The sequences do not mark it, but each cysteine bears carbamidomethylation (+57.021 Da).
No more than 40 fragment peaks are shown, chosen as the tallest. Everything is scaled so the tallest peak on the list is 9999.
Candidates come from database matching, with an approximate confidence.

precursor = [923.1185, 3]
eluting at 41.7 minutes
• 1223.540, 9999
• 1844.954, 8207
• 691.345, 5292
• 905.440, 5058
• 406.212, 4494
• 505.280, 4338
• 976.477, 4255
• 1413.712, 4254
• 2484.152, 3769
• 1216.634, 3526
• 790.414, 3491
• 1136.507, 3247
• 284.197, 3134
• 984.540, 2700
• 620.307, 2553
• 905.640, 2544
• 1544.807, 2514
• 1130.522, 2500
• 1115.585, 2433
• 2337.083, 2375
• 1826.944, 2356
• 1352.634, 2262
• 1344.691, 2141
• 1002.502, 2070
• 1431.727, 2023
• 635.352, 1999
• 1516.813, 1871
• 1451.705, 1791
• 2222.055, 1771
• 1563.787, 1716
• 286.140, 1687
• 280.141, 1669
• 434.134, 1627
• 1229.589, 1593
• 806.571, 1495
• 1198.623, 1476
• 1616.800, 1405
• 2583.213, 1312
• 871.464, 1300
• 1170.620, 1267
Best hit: ALVFDQGDRITQSISCADVADVCVK
P(correct): 99%
Not ruled out: nothing close
Mods: only the fixed ones
Molecular formula: C116H191N33O41S2
Precursor mass error: +0.7 ppm
Intensity explained: 70%
Bonds covered: 18 of 24
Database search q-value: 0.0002
Neutral mass: 2766.334 Da
Residues the ladder does not order: A1-L2, Q6-R9, C23-K25
Peak assignments:
1223.540	y11
691.345	y6
905.440	y8
406.212	y3
505.280	y4
976.477	y9
1413.712	b13-H2O
2484.152	y22
1216.634	b11
790.414	y7
1136.507	y10
284.197	b3
620.307	y5
1544.807	b14
1115.585	b10
2337.083	y21
1344.691	b12
1002.502	b9
1431.727	b13
1516.813	a14
2222.055	y20
286.140	ADV internal
434.134	SCAD internal
1198.623	b11-H2O
2583.213	y23

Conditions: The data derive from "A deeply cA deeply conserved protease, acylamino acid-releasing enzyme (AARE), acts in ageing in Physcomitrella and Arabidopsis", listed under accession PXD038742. The study examines the role of acylamino acid-releasing enzymes (AARE), proteases acting on oxidized proteins, in plant ageing in the moss Physcomitrella and in Arabidopsis. Proteomics here covers immunoprecipitations of Citrine-tagged PpAARE isoforms from Physcomitrella protonema to identify the tagged protein and its interaction partners, including other AARE isoforms. Conditions of this sample: organism: Physcomitrella patens. Peptides were produced with trypsin as the protease. MS/MS acquired on Q Exactive.